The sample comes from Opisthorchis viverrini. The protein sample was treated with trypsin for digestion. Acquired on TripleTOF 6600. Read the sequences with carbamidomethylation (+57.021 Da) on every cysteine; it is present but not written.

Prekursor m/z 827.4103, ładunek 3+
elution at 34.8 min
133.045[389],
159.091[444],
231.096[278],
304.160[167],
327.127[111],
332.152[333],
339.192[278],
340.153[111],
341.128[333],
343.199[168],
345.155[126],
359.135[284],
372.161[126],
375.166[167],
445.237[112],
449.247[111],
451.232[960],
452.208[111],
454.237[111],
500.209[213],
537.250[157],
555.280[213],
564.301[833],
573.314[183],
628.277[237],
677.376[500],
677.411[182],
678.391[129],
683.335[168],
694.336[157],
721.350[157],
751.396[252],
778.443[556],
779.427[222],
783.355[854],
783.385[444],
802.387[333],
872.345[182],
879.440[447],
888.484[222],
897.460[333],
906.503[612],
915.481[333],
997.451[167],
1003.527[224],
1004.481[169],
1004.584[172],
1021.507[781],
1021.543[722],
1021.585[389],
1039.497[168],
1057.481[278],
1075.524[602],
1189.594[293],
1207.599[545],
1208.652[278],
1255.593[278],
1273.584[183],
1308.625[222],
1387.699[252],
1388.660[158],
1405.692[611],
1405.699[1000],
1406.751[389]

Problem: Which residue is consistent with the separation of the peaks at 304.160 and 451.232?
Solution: Gap 147.072: phenylalanine (F), residue mass 147.068.

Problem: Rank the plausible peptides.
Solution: TETLQQTICPTWDQTLIFER
Confidence: secure, 99%
Alternatives: none

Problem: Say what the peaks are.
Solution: 1405.699 = y11, 451.232 = y3, 1021.543 = y8, 906.503 = y7, 1075.524 = b9, 778.443 = y6, 1207.599 = y9, 159.091 = immonium W, 783.385 = y12 2+, 133.045 = immonium C(cam), 332.152 = b3, 802.387 = b7, 897.460 = b8-H2O, 915.481 = b8, 1189.594 = y9-H2O, 231.096 = b2, 1057.481 = b9-H2O, 1255.593 = b11-H2O, 1387.699 = y11-H2O, 628.277 = int(PTWDQ), 1003.527 = y8-H2O, 888.484 = y7-H2O, 555.280 = b5-H2O, 677.411 = y5, 343.199 = int(TLQ), 683.335 = b6-H2O, 304.160 = y2, 1388.660 = y11-NH3, 445.237 = b4

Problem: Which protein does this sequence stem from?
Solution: C2 domain-containing protein (T265_03596, A0A074ZR69), residues 1190 to 1209 (shared; other genes: 1).

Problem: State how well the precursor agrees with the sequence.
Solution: Error in ppm: +1.5 (calculated m/z 827.4091).

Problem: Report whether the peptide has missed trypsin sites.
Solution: No.

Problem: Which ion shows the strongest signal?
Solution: The m/z 1405.699 peak is y11, meaning the last 11 residues (PTWDQTLIFER), charge 1+.